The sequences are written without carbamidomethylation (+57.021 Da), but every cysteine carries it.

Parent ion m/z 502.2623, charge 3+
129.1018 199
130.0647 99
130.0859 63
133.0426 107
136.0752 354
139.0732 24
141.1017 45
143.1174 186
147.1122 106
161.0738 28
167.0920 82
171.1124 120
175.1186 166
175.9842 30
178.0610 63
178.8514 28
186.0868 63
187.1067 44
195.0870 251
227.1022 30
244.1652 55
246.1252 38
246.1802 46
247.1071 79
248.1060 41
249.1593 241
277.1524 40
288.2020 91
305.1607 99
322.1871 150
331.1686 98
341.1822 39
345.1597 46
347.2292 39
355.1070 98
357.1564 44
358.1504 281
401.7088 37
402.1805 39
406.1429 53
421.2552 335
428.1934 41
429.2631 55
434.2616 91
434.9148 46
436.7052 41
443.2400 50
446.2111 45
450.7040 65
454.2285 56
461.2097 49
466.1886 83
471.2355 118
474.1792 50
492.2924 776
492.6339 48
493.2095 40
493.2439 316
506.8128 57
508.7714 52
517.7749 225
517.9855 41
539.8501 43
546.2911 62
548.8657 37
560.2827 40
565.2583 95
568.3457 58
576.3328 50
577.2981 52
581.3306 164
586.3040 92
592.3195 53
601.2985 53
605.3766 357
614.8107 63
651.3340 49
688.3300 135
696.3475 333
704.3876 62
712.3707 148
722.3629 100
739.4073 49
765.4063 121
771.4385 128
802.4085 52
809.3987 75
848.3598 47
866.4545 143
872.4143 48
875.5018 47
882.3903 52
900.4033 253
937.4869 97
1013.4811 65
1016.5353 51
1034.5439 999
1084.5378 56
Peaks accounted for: {"175.1186": "y1+", "322.1871": "y2+", "421.2552": "y3+", "492.2924": "y4+", "605.3766": "y5+", "765.4063": "y6+", "866.4545": "y7+", "937.4869": "y8+", "1034.5439": "y9+", "517.7749": "y9++", "586.3040": "y10++", "614.8107": "y11++", "696.3475": "y12++", "277.1524": "b2+", "471.2355": "b4+", "900.4033": "b8+", "450.7040": "b8++", "1013.4811": "b9+", "305.1607": "y2-NH3+", "1016.5353": "y9-H2O+", "508.7714": "y9-H2O++", "577.2981": "y10-H2O++", "722.3629": "b7-H2O+", "882.3903": "b8-H2O+", "249.1593": "a2+", "443.2400": "a4+", "143.1174": "int(AV-CO)", "167.0920": "int(GH-CO)", "171.1124": "int(AV)", "195.0870": "int(GH)", "345.1597": "int(CLA)", "358.1504": "int(YGH)", "133.0426": "immonium C(cam)", "136.0752": "immonium Y"}
Proposed sequence: LYGHPATCLAVFR (prob. 99%)
Theoretical neutral mass: 1503.7657 Da
Backbone bonds with an ion: 12 of 12
Protein: General transcription factor IIH subunit 4 (GTF2H4, Q92759)
Protein positions: 34-46
Taxon: Homo sapiens

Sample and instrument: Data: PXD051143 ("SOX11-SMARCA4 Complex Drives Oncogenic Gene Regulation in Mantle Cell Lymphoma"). Sample: Homo sapiens. The sample: strain: JVM2; material: nuclear protein extract; genotype: BioID2-SOX11 fusion; treatment: doxycycline 0.1 ug/mL and biotin 50 uM; time: 24 h; extract: streptavidin pull-down of biotinylated proteins. The enzyme used for digestion was trypsin. Mass spectrometer: Orbitrap Fusion Lumos. Fragmentation method: HCD.